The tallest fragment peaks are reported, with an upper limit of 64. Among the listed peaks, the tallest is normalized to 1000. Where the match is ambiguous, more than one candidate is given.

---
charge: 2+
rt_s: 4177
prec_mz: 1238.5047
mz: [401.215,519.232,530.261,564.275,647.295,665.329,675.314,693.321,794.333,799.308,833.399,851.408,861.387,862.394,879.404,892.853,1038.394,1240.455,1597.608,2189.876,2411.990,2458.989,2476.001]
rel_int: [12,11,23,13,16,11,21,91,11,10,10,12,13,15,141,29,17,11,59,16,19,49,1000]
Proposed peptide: TWIEYWPTSDEC(+57.02)NM(+15.99)QDQEK (90%)
Chemical formula: C106H150N26O39S2 | Precursor error: -1.9 ppm | Intensity explained: 90% | Cleavages seen: 7 of 18 | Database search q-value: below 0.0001 | Neutral mass: 2474.995 Da
Ions assigned:
- 401.215: b3
- 519.232: y4
- 530.261: b4
- 647.295: y5
- 665.329: a5
- 675.314: b5-H2O
- 693.321: b5
- 794.333: y6
- 799.308: y13^2+
- 851.408: a6
- 861.387: b6-H2O
- 879.404: b6
- 1038.394: y16^2+
- 1597.608: y13
- 2476.001: prec

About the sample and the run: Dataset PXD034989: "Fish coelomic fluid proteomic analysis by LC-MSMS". enzyme=trypsin. Acquired on timsTOF Pro.